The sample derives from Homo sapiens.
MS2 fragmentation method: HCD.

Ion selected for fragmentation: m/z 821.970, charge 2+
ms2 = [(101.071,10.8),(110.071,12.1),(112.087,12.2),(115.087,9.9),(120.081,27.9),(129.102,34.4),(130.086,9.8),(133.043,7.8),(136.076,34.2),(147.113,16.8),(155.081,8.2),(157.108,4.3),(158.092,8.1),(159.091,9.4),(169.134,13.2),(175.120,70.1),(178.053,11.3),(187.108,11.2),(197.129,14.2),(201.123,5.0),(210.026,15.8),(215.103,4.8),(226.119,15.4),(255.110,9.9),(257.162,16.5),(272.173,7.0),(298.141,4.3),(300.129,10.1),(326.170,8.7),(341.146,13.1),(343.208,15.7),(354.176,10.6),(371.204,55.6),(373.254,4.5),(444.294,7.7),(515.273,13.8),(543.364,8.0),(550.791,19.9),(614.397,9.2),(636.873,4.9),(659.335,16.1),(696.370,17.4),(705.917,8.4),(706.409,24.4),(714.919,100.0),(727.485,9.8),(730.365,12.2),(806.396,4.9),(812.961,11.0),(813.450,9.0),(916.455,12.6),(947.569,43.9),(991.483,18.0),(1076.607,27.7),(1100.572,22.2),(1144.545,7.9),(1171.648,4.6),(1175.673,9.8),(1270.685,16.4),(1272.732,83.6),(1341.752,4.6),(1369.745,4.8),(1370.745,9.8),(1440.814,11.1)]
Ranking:
  VDRPVEGYLAVAVVR - 0.99
Modifications: none
Formula: C74H123N21O21
Theoretical neutral mass: 1641.9202 Da
Matched intensity: 70%
Backbone bonds with an ion: 12 of 14
Peak assignments: [(714.919, "y13^2"), (1272.732, "y12"), (175.120, "y1"), (371.204, "b3"), (947.569, "y9"), (136.076, "imm. Y"), (1076.607, "y10"), (706.409, "y13-NH3^2"), (1100.572, "b10"), (550.791, "b10^2"), (696.370, "b6"), (257.162, "y2-NH3"), (1270.685, "b12"), (343.208, "a3"), (197.129, "PV internal"), (515.273, "b9^2"), (169.134, "PV-CO internal"), (916.455, "b8"), (112.087, "imm. R-NH3"), (187.108, "a2"), (812.961, "precursor-H2O^2"), (354.176, "b3-NH3"), (1175.673, "y11"), (727.485, "y7"), (614.397, "y6"), (813.450, "precursor-NH3^2"), (326.170, "PVE internal"), (705.917, "y13-H2O^2"), (158.092, "y1-NH3"), (543.364, "y5"), (444.294, "y4"), (636.873, "y12^2"), (1369.745, "b13"), (215.103, "b2"), (1341.752, "a13"), (373.254, "y3"), (157.108, "y1-H2O")]